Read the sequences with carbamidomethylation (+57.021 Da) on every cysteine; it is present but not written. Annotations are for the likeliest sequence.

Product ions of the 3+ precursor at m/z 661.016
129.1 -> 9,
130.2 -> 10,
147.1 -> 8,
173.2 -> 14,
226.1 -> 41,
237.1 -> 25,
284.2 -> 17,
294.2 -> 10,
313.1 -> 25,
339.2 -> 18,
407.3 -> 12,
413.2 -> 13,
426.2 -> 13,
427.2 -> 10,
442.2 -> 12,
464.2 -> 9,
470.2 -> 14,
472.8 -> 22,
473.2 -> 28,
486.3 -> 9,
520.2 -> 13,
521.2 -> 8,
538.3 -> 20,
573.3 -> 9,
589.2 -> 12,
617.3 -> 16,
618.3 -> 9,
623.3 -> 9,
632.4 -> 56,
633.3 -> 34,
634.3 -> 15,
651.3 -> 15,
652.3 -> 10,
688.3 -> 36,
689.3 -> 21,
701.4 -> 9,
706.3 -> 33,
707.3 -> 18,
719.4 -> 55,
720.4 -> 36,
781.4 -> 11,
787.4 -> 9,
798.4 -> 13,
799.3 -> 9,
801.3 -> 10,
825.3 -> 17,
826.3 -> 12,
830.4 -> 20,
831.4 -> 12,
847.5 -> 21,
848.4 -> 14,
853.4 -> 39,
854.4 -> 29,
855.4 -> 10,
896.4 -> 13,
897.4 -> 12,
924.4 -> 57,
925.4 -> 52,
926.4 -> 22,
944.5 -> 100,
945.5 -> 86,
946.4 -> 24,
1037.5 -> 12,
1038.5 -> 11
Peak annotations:
y1-H2O 129.1
y1 147.1
b2 237.1
y2 294.2
y3 407.3
y8^2 473.2
b5 520.2
y5 632.4
b6-H2O 688.3
b6-H2O iso1 689.3
y6-H2O 701.4
b6 706.3
b6 iso1 707.3
y6 719.4
y7-NH3 830.4
y7-NH3 iso1 831.4
y7 847.5
y7 iso1 848.4
b7 853.4
b8 924.4
y8 944.5
b9 1037.5
Likeliest peptide: VHPGEWFALPQSPQLFK, 0.99
PTMs: none | Calculated monoisotopic mass: 1980.0258 Da | Bond coverage: 12 of 16 | From protein: Aspartate--tRNA(Asp/Asn) ligase (aspS, Q112K0) | Organism: Trichodesmium erythraeum

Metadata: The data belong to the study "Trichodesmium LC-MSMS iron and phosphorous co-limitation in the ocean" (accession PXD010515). The sample was sourced from Trichodesmium erythraeum IMS101. Recorded for this sample: strain: IMS101. Proteins were cut into peptides with trypsin. Instrument | Orbitrap Fusion. MS2 resolution: low (0.5 m/z tolerance).